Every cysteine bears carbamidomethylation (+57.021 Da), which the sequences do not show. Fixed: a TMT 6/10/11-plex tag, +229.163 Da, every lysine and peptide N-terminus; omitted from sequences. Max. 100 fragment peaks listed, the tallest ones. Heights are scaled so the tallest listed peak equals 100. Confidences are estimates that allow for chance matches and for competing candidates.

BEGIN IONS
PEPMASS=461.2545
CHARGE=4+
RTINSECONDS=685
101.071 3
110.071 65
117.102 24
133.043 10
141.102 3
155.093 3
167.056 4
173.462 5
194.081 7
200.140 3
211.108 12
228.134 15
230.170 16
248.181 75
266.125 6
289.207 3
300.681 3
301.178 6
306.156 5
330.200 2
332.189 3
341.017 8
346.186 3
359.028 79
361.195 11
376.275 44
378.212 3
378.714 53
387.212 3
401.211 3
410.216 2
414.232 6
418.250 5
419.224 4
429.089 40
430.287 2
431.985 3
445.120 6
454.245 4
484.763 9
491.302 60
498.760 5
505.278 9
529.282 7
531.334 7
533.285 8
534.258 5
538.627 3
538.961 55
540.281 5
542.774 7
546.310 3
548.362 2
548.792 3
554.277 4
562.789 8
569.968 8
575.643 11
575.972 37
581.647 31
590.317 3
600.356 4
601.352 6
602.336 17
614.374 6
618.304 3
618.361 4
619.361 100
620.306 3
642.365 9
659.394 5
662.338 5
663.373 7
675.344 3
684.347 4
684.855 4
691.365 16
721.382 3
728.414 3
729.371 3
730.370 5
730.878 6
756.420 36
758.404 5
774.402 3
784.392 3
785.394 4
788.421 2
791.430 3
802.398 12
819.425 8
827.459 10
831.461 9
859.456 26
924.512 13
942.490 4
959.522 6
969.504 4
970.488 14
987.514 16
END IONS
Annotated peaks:
619.361,y3
110.071,imm. H
491.302,y2
378.714,y4^2
376.275,y1
756.420,y4
602.336,y3-NH3
230.170,cleaved tag
924.512,y6
133.043,imm. C(cam)
827.459,y5
542.774,y7^2
601.352,y3-H2O
301.178,y3-H2O^2
414.232,y5^2
534.258,y7-NH3^2
306.156,internal-PAH
454.245,y6-NH3^2
684.347,y10-H2O^2
101.071,imm. Q
Shortlist:
1. VQTSLCPAHQDK (prob. 99%)
Mods: only the fixed ones
Formula: C73[13C]8H134N20[15N]2O24S
Theoretical neutral mass: 1840.9871 Da
Error: +1.0 ppm
Intensity explained: 38%
Source protein: Semenogelin-1 (SEMG1, P04279)
Species: Homo sapiens
Measured neutral mass: 1840.989 Da
Order taken from the database: V1-L5

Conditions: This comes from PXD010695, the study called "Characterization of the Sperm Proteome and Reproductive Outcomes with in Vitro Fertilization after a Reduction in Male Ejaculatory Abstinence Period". Biological source: Homo sapiens. Sample conditions: material: sperm from semen; clinical group: normal. Digest: trypsin. Fragment spectra were generated by HCD and measured on Orbitrap Fusion.